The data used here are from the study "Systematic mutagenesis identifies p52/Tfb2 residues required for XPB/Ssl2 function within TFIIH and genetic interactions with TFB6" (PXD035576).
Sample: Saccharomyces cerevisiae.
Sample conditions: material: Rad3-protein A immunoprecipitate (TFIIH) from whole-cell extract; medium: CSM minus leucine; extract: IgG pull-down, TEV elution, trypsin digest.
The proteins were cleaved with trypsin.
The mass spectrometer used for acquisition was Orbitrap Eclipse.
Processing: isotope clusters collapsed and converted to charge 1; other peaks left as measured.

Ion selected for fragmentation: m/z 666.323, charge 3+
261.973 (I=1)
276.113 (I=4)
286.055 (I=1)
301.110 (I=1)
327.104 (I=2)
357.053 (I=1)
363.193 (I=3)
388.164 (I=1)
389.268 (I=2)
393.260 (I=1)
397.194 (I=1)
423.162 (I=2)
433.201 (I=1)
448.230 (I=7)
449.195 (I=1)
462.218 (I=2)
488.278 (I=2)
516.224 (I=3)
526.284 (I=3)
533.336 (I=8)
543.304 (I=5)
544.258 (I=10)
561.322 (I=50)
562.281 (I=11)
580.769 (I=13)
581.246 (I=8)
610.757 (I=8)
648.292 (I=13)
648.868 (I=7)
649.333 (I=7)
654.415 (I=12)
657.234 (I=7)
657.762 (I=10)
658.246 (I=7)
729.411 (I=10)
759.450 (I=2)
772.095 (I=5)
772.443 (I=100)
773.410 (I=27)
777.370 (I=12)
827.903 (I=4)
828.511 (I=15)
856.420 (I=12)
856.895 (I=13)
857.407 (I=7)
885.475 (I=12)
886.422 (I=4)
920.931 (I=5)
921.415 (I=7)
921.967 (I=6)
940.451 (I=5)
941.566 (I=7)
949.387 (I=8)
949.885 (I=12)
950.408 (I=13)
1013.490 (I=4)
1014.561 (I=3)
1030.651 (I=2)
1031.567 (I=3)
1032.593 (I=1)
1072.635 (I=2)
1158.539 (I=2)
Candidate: VGEGTYAVVYLGCQHSTGR
Conf.: 60%
Next best: REDDPYNGANIFITSALT (10%); other (30%)
Neutral mass: 1995.947 Da
Assignments (best match): {"777.370": "b8", "827.903": "y15 2+", "856.420": "y16 2+", "920.931": "y17 2+", "940.451": "y9-H2O"}